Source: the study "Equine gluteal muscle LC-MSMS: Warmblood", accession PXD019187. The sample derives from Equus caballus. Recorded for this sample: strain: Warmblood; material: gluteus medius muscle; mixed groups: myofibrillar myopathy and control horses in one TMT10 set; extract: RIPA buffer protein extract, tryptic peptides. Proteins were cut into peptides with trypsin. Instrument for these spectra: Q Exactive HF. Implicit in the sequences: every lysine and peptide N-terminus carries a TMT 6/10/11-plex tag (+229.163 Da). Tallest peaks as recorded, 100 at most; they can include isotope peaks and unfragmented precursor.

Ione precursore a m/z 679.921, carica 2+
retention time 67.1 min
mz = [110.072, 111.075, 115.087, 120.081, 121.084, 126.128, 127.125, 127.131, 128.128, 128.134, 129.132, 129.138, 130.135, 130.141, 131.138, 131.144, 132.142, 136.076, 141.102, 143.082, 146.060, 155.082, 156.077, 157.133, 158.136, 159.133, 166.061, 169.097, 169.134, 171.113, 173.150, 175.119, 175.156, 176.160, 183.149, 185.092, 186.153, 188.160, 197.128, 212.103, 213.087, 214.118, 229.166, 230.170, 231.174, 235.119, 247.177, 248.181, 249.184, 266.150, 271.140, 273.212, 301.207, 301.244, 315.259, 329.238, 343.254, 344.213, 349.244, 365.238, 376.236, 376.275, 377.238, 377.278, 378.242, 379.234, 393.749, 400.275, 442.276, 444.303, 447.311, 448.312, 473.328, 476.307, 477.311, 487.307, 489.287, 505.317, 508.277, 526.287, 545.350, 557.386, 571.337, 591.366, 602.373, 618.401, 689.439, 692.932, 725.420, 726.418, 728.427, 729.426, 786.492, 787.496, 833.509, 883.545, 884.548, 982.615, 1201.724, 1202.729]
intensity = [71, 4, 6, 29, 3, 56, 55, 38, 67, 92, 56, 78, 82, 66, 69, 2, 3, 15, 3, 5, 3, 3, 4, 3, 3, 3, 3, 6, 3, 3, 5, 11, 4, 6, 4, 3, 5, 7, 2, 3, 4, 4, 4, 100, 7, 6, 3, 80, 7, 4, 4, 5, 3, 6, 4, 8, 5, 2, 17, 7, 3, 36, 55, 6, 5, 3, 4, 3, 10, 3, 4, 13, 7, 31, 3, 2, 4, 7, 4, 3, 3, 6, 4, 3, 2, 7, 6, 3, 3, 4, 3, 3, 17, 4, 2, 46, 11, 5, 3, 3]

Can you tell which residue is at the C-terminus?
Lysine [K].

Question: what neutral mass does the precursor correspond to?
By the relation M = (m/z − 1.00728) × 2, M is 1357.827 Da.

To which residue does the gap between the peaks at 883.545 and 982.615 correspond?
That is a gap of 99.070, so it matches valine (V) (residue mass 99.068).

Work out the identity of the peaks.
376.275 y1
505.317 y2
618.401 y3
689.439 y4
786.492 y5
393.749 y5^2
883.545 y6
442.276 y6^2
982.615 y7
377.238 b1
476.307 b2
487.307 y2-H2O
349.244 a1
448.312 a2
266.150 int(PPA)
379.234 int(PPAL)
508.277 int(PPALE)
120.081 imm(F)
230.170 whole tag
126.128 tag reporter
127.125 tag reporter
127.131 tag reporter
128.128 tag reporter
128.134 tag reporter
129.132 tag reporter
129.138 tag reporter
130.135 tag reporter
130.141 tag reporter
131.138 tag reporter
131.144 tag reporter
121.084 imm(F) iso1
132.142 tag reporter iso1
231.174 whole tag iso1
377.278 y1 iso1
378.242 b1 iso1
477.311 b2 iso1
787.496 y5 iso1
884.548 y6 iso1

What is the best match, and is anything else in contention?
FVPPALEK
P(correct): 99%